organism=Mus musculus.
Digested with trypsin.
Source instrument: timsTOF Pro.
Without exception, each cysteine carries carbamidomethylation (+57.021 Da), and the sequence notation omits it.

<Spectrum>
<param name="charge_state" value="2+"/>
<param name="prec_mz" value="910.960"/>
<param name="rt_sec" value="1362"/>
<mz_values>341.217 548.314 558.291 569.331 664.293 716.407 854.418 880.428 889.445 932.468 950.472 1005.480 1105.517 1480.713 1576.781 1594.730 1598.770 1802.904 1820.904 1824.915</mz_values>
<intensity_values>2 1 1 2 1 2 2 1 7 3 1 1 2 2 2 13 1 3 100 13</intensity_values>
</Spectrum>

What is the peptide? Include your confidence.
LINIDFTDPDESKWK
Confidence in the match: 0.99

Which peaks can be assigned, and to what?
[(548.314, "y4"), (889.445, "y7"), (1105.517, "y9"), (1480.713, "y12"), (1594.730, "y13"), (854.418, "y14²⁺"), (341.217, "b3"), (569.331, "b5"), (716.407, "b6"), (932.468, "b8"), (1820.904, "parent")]

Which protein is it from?
Prolyl endopeptidase (Prep, Q9QUR6), residues 313 to 327.

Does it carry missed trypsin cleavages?
1, namely after K13.

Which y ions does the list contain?
y4, y7, y9, y12, y13 and y14.

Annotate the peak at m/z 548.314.
At m/z 548.314 the ion is y4, which denotes the last 4 residues (SKWK), charge 1+.